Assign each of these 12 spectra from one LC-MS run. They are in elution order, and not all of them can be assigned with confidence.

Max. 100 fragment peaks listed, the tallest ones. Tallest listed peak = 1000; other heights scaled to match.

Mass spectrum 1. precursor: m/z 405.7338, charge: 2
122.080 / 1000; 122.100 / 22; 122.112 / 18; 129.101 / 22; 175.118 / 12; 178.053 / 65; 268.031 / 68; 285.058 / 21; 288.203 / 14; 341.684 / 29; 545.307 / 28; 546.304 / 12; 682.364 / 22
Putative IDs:
#1 KHAGELR [good, 85%]
Mods: none; Protein: Serine/threonine-protein kinase SMG1 (SMG1, Q96Q15); Measured neutral mass: 809.453 Da
Peak assignments: 175.118 (y1); 288.203 (y2); 341.684 (y6++); 545.307 (y5); 682.364 (y6)

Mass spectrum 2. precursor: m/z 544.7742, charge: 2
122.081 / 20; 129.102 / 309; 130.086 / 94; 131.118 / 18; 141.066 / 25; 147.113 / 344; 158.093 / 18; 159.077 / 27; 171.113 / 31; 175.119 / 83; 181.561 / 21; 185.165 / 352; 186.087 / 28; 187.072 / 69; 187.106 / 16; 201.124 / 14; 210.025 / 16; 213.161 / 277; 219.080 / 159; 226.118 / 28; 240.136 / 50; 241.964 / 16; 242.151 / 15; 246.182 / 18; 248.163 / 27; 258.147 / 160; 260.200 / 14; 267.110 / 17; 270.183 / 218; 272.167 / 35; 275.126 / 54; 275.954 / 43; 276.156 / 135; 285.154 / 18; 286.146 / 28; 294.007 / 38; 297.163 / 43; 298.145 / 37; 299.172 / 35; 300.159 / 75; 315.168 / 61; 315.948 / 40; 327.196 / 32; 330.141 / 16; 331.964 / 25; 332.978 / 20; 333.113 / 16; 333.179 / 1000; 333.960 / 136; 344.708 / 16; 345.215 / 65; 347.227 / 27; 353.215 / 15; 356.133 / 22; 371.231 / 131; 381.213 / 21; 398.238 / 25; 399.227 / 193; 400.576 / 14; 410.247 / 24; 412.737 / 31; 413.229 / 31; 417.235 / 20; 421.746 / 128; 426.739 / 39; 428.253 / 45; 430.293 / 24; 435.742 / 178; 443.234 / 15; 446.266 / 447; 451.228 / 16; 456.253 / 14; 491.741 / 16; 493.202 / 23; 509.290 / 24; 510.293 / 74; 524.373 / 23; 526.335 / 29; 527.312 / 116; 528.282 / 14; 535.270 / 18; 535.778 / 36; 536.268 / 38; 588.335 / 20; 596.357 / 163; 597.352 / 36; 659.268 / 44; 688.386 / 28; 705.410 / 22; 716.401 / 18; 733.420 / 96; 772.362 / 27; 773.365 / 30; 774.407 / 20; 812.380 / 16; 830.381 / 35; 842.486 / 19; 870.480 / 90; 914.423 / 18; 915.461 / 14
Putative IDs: no confident match
Measured neutral mass: 1087.534 Da

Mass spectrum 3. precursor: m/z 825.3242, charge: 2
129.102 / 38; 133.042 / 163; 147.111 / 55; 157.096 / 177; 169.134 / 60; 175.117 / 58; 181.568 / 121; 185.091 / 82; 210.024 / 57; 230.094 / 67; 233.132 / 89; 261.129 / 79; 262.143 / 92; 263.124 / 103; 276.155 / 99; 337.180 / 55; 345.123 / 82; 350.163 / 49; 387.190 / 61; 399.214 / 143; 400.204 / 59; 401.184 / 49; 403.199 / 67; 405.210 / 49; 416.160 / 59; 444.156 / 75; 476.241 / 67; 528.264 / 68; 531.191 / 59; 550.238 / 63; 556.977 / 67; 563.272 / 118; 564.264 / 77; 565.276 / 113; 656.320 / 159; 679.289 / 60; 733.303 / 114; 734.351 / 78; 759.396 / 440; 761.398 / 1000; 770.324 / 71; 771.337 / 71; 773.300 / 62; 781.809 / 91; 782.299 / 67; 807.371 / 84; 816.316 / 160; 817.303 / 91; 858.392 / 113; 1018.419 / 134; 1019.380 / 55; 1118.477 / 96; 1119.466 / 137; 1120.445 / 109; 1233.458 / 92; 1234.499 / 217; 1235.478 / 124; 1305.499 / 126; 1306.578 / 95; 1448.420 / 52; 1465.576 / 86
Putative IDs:
#1 SPC[Carbamidomethyl]ADTC[Carbamidomethyl]SN[Deamidated]QEHSR [firm, 98%]
Mods: carbamidomethylation on C3, carbamidomethylation on C7 and deamidation on N9; Protein: Mucin-5AC (MUC5AC, P98088); Measured neutral mass: 1648.634 Da
Peak assignments: 133.042 (C(cam) immonium); 157.096 (a2); 175.117 (y1); 185.091 (b2); 345.123 (b3); 399.214 (y3); 416.160 (b4); 444.156 (internal PC[Carbamidomethyl]AD); 528.264 (y4); 531.191 (b5); 656.320 (y5); 771.337 (y6); 773.300 (y13-NH3++); 781.809 (y13++); 816.316 (parent-H2O++); 858.392 (y7); 1018.419 (y8); 1119.466 (y9); 1234.499 (y10); 1305.499 (y11); 1465.576 (y12)

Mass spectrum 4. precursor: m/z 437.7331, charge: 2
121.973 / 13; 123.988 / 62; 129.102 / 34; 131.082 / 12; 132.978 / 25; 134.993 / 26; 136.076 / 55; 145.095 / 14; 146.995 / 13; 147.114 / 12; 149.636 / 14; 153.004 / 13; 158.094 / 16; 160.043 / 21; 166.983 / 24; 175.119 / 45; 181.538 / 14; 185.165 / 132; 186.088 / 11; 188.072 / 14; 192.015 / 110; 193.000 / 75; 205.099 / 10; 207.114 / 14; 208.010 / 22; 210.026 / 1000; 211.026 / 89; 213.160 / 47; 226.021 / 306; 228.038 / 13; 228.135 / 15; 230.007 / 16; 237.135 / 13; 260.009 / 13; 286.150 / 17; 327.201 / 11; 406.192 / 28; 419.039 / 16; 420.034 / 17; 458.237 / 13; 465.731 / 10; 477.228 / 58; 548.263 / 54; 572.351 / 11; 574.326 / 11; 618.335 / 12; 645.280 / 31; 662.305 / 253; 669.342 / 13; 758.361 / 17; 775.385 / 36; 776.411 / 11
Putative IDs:
#1 VLNAACQR [firm, 99%]
Mods: none; Protein: Proprotein convertase subtilisin/kexin type 9 (PCSK9, Q8NBP7); Measured neutral mass: 873.452 Da
Peak assignments: 158.094 (y1-NH3); 175.119 (y1); 185.165 (a2); 213.160 (b2); 286.150 (y2-NH3); 327.201 (b3); 406.192 (y3); 477.228 (y4); 548.263 (y5); 645.280 (y6-NH3); 662.305 (y6); 758.361 (y7-NH3); 775.385 (y7)

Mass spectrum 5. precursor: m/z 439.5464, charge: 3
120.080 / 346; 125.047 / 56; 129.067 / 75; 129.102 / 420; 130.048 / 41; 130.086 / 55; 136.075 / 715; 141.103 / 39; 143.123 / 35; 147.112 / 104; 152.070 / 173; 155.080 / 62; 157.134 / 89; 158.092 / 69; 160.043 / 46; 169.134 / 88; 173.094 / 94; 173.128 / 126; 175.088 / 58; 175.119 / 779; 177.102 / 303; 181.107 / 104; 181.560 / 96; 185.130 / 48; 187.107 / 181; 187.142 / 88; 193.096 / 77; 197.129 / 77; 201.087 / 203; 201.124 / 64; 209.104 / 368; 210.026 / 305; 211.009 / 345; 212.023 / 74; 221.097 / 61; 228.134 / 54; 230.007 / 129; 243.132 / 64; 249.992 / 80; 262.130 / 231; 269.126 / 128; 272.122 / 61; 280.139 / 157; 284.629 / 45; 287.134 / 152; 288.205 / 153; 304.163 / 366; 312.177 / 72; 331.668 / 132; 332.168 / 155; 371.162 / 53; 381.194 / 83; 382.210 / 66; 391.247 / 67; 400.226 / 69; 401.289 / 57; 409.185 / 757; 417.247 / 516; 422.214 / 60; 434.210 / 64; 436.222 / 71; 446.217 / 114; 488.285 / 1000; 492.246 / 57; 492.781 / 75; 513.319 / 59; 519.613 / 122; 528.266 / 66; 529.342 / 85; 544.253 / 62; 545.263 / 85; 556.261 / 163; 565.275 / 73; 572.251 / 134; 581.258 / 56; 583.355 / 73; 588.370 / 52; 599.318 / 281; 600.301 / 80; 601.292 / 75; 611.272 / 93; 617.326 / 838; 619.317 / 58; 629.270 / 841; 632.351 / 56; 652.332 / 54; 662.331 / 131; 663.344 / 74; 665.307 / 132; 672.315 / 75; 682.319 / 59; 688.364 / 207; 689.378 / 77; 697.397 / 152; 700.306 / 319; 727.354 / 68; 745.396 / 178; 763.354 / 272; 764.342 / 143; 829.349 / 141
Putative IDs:
#1 HAAEYGAEALER [firm, 99%]
Mods: none; Protein: Hemoglobin subunit alpha (HBA, P01966); Measured neutral mass: 1315.617 Da
Peak assignments: 129.067 (internal GA); 136.075 (Y immonium); 157.134 (internal AL-CO); 158.092 (y1-NH3); 173.094 (internal AE-CO); 175.119 (y1); 181.107 (a2); 185.130 (internal AL); 201.087 (internal AE); 209.104 (b2); 243.132 (internal LE); 262.130 (b3-H2O); 280.139 (b3); 287.134 (y2-NH3); 304.163 (y2); 409.185 (b4); 417.247 (y3); 446.217 (y8-NH3++); 488.285 (y4); 544.253 (a5); 572.251 (b5); 599.318 (y5-H2O); 600.301 (y5-NH3); 617.326 (y5); 629.270 (b6); 672.315 (a7); 688.364 (y6); 700.306 (b7); 829.349 (b8)

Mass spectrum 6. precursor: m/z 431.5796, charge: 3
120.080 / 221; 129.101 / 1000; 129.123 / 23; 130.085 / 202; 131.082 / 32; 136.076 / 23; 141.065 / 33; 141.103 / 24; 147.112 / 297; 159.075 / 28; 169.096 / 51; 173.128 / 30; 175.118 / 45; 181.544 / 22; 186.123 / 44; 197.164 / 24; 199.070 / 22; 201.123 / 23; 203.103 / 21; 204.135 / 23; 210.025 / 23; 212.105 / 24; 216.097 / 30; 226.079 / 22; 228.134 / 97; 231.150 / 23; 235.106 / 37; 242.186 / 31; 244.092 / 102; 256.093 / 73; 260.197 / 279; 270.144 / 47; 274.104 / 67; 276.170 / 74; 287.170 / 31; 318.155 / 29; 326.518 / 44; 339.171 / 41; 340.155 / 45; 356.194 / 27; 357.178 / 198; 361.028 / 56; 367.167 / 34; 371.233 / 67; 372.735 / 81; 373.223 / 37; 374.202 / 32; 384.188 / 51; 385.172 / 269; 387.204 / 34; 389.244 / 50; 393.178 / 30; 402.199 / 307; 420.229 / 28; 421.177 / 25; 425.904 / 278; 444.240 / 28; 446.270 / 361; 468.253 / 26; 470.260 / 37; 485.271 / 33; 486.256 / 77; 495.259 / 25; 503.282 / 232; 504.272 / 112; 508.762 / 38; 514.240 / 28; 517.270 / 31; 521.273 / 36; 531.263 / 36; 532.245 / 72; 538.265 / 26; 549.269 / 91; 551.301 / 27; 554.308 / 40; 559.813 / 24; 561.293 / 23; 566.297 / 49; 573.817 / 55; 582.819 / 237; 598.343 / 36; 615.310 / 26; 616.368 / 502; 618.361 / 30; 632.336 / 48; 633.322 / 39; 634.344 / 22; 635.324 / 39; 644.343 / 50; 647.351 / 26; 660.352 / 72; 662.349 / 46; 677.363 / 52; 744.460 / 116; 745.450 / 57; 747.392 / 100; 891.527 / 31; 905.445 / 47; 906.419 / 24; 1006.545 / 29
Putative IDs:
#1 TKGVQYLNEIK [firm, 98%]
Mods: none; Protein: Elongation factor 2 (EEF2, P13639); Measured neutral mass: 1291.717 Da
Peak assignments: 129.101 (y1-H2O); 130.085 (y1-NH3); 136.076 (Y immonium); 147.112 (y1); 242.186 (y2-H2O); 260.197 (y2); 270.144 (b3-NH3); 287.170 (b3); 357.178 (internal LNE); 371.233 (y3-H2O); 389.244 (y3); 425.904 (parent-NH3+++); 444.240 (b8-NH3++); 470.260 (internal LNEI); 485.271 (y4-H2O); 486.256 (y4-NH3); 503.282 (y4); 508.762 (b9-NH3++); 517.270 (b9++); 573.817 (b10++); 616.368 (y5); 677.363 (b6); 1006.545 (y8)

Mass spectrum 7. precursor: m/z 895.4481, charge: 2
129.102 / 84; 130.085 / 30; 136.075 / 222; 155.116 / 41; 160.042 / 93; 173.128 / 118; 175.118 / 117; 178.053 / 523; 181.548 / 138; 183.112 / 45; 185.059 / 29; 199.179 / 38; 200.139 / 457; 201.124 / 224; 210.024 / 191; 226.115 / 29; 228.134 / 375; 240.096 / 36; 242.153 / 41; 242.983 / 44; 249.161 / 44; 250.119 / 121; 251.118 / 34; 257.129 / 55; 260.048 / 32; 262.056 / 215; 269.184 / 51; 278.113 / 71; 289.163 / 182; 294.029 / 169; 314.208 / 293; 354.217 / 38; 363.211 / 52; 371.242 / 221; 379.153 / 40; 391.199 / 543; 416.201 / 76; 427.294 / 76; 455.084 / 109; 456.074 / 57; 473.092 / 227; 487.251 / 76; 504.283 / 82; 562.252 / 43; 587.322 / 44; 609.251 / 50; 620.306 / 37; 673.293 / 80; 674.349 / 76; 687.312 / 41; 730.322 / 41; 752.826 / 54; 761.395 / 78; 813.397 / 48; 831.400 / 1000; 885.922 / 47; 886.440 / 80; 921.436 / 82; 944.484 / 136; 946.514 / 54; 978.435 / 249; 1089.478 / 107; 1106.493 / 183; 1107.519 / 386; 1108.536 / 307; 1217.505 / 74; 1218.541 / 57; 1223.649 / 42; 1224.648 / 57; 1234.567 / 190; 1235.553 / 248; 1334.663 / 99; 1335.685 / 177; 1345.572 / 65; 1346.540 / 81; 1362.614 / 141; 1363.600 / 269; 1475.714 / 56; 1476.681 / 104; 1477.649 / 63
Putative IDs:
#1 SLIIQ[Deamidated]QQGC[Carbamidomethyl]SSSEPVR [tentative, 45%]
#2 SLIIQQQGC[Carbamidomethyl]SSSEPVR selected as M+1 [speculative, 30%]
#3 SLIIQQ[Deamidated]QGC[Carbamidomethyl]SSSEPVR [speculative, 25%]
Protein: Mucin-5AC (MUC5AC, P98088); Measured neutral mass: 1788.882 Da
Peak assignments, taking the likeliest candidate: 173.128 (a2); 175.118 (y1); 183.112 (b2-H2O); 201.124 (b2); 314.208 (b3); 354.217 (y3-NH3); 371.242 (y3); 427.294 (b4); 587.322 (y5); 673.293 (y12-H2O++); 674.349 (y6); 886.440 (parent-H2O++); 978.435 (y9); 1106.493 (y10); 1363.600 (y12); 1476.681 (y13)

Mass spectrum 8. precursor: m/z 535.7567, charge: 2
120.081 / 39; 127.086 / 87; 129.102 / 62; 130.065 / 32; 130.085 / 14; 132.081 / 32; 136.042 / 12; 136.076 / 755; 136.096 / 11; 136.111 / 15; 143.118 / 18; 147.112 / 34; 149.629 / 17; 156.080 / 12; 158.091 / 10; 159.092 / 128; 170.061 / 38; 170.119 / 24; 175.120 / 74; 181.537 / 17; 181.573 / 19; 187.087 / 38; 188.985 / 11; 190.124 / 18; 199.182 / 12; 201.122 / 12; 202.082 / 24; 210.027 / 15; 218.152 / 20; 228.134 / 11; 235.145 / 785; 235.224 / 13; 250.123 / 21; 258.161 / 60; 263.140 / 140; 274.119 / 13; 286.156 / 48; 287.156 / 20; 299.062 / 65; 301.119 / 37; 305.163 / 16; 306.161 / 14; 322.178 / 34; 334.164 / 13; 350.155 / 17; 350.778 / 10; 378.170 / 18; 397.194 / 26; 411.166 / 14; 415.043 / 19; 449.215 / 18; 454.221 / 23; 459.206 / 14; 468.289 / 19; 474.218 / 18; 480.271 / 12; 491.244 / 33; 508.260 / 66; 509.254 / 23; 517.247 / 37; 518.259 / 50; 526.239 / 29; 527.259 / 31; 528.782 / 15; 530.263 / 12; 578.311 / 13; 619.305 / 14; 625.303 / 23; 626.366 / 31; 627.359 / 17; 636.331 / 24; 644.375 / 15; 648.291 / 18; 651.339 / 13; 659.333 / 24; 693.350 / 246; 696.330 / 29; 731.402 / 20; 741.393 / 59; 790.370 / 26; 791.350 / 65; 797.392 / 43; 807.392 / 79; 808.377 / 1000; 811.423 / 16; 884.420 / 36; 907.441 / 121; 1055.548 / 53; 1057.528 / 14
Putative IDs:
#1 WSTAVEFCK [good, 90%]
Mods: none; Protein: Complement decay-accelerating factor (CD55, P08174); Measured neutral mass: 1069.499 Da
Peak assignments: 120.081 (F immonium); 129.102 (y1-H2O); 130.085 (y1-NH3); 147.112 (y1); 159.092 (W immonium); 250.123 (y2); 274.119 (b2); 397.194 (y3); 526.239 (y4); 527.259 (b5-H2O); 625.303 (y5); 696.330 (y6); 797.392 (y7); 884.420 (y8)

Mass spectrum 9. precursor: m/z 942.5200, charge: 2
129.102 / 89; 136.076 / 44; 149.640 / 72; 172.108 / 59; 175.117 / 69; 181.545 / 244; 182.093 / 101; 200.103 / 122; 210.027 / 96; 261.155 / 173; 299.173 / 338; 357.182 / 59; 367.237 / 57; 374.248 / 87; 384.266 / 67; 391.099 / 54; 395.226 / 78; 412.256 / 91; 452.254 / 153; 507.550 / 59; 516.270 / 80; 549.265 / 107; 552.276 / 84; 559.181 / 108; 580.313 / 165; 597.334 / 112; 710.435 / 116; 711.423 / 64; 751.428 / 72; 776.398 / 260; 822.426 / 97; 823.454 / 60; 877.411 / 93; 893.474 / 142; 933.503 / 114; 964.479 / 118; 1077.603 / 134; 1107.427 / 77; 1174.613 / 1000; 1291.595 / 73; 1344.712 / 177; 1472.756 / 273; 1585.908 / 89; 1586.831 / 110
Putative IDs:
#1 QAVLGAGLPISTPCTTINK [firm, 99%]
Mods: none; Protein: Acetyl-CoA acetyltransferase, mitochondrial (ACAT1, P24752); Measured neutral mass: 1883.025 Da
Peak assignments: 129.102 (y1-H2O); 172.108 (a2); 182.093 (b2-H2O); 200.103 (b2); 261.155 (y2); 299.173 (b3); 395.226 (b4-NH3); 412.256 (b4); 452.254 (b5-NH3); 580.313 (b7-NH3); 597.334 (b7); 776.398 (y7); 933.503 (parent-H2O++); 964.479 (y9); 1174.613 (y11); 1344.712 (y13); 1472.756 (y15)

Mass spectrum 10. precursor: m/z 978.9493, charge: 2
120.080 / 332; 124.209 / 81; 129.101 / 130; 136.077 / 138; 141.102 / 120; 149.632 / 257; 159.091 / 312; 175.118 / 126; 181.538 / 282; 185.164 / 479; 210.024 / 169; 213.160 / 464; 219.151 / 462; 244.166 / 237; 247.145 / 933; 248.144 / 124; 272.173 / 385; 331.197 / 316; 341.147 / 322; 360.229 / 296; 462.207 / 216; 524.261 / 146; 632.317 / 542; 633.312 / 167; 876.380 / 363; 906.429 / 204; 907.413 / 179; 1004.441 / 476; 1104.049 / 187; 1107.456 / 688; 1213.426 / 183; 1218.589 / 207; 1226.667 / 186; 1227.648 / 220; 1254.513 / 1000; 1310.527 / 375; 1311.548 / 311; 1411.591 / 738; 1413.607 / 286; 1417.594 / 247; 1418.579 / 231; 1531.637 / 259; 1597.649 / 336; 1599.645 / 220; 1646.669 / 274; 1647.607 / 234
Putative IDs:
#1 VFIWTCDDASSNTWSPK [good, 90%]
Mods: none; Protein: Protein SEC13 homolog (SEC13, P55735); Measured neutral mass: 1955.884 Da
Peak assignments: 120.080 (F immonium); 129.101 (y1-H2O); 159.091 (W immonium); 219.151 (a2); 244.166 (y2); 247.145 (b2); 331.197 (y3); 360.229 (b3); 906.429 (y8); 1310.527 (y12); 1411.591 (y13); 1597.649 (y14)

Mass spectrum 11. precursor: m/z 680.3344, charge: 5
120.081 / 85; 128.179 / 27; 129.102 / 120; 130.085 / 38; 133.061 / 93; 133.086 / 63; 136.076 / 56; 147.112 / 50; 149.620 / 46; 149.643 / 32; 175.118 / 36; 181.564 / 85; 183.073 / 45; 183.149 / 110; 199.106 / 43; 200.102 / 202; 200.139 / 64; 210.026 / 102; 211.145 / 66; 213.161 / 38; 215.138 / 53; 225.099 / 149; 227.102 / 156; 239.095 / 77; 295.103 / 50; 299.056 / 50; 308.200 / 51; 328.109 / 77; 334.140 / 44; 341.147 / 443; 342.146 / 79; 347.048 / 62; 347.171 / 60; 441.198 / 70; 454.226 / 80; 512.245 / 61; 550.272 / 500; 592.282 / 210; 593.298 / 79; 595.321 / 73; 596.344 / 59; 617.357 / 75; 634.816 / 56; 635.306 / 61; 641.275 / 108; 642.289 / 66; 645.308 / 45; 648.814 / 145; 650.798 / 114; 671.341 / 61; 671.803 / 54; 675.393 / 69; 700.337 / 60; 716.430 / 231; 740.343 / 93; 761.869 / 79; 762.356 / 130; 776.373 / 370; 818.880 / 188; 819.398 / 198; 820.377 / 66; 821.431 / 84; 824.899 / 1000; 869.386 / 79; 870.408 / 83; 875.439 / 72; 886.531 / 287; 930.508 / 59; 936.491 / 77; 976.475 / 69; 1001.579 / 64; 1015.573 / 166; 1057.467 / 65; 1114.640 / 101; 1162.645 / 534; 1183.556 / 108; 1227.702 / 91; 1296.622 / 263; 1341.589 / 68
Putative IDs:
#1 SHCIAEVEKDAIPENLPPLTADFAEDKDVCK [good, 90%]
Mods: none; Protein: Albumin (ALB, P02769); Measured neutral mass: 3396.636 Da
Peak assignments: 120.081 (F immonium); 129.102 (y1-H2O); 130.085 (y1-NH3); 147.112 (y1); 225.099 (b2); 308.200 (internal LPP); 328.109 (b3); 334.140 (internal ADF); 341.147 (internal PEN); 441.198 (b4); 550.272 (y15+++); 592.282 (b11++); 641.275 (b6); 648.814 (b12++); 740.343 (b7); 761.869 (b14++); 776.373 (y14++); 818.880 (b15++); 824.899 (y15++); 869.386 (b8); 875.439 (b16++); 1183.556 (b11); 1296.622 (b12); 1341.589 (y12)

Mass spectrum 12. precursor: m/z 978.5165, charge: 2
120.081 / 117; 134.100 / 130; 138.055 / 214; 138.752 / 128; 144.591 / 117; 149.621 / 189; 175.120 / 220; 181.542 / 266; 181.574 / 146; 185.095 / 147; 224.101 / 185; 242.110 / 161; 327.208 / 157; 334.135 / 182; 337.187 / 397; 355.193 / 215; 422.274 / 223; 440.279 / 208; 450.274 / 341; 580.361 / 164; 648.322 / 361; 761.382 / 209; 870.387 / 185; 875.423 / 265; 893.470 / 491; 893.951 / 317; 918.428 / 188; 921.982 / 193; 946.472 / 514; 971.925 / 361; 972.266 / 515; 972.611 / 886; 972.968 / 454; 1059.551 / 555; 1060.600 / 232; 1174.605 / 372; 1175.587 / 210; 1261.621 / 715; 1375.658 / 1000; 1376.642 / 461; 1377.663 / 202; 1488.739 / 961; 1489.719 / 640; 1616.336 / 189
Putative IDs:
#1 IGPSILNSDLANLGAECLR [firm, 99%]
Mods: none; Protein: Ribulose-phosphate 3-epimerase (RPE, Q96AT9); Measured neutral mass: 1955.018 Da
Peak assignments: 175.120 (y1); 337.187 (b4-H2O); 355.193 (b4); 450.274 (b5-H2O); 648.322 (y6); 893.470 (y17++); 921.982 (y18++); 946.472 (y9); 1059.551 (y10); 1174.605 (y11); 1261.621 (y12); 1375.658 (y13); 1488.739 (y14)

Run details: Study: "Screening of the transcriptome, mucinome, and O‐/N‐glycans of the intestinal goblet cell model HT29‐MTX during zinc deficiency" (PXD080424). Material from Homo sapiens was analysed. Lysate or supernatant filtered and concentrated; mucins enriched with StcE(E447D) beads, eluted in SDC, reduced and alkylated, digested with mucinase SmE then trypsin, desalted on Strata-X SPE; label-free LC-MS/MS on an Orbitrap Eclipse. Digested with trypsin. Acquisition details: instrument Orbitrap Eclipse, fragmentation HCD.